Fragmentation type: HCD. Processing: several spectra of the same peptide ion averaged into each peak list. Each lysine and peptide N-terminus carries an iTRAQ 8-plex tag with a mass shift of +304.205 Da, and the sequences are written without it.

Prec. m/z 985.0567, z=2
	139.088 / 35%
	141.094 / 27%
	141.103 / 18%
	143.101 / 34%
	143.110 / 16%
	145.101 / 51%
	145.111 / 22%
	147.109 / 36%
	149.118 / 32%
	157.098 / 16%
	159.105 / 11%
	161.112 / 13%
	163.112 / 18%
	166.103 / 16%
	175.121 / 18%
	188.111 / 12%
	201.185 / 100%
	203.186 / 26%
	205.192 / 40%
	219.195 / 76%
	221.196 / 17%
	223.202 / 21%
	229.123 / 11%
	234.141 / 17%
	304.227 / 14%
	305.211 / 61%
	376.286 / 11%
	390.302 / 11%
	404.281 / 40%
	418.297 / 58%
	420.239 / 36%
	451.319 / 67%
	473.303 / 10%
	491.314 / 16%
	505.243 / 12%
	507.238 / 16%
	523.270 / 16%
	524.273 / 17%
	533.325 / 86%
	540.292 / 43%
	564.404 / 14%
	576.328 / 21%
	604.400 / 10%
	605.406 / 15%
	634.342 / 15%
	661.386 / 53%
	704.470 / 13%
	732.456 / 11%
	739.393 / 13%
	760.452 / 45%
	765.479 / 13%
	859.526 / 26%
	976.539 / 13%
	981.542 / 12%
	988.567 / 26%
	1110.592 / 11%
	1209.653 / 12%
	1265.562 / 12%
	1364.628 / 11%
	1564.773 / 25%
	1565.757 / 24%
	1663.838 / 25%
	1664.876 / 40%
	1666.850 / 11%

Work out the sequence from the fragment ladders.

The precursor's neutral mass is 1968.099 Da, given m/z 985.0567 and charge 2+.

y ladder from the C-terminus, baseline water + proton = 19.018:
y1 451.319: +432.301 = K(+304.21)
y2 564.404: +113.085 = L/I
y4 765.479: +201.075 = maybe N + S; order not shown
y6 981.542: +216.063 = maybe D + T, or E + S; order not shown
y7 1110.592: +129.050 = E
y8 1209.653: +99.061 = V
Subtract the last y ion from the whole peptide (MH+): 759.45 = a gap (residues unknown)

Stepping through the b ions from the N-terminus, beginning from a proton (1.007):
b1 418.297: +417.290 = L/I with the terminal +304.21
b2 533.325: +115.028 = D
b3 661.386: +128.061 = Q
b4 760.452: +99.066 = V
b5 859.526: +99.074 = V
b6 988.567: +129.041 = E

Combined: LDQVVE<gap 216.063><gap 201.075>LK. These steps give only the mass of each gap. Read L as L or I.

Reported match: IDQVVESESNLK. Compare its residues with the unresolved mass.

216.063: SE, 216.075 by calculation
201.075: SN, 201.075 by calculation
Whole peptide: calculated 1968.099 Da, measured 1968.099.

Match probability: 99%
Interpreted peaks:
whole tag 305.211
a1 390.302
b1 418.297
y1 451.319
b2 533.325
y2 564.404
b3 661.386
a4 732.456
b4 760.452
y4 765.479
b5 859.526
precursor-NH3^2 976.539
y6 981.542
b6 988.567
y7 1110.592
y8 1209.653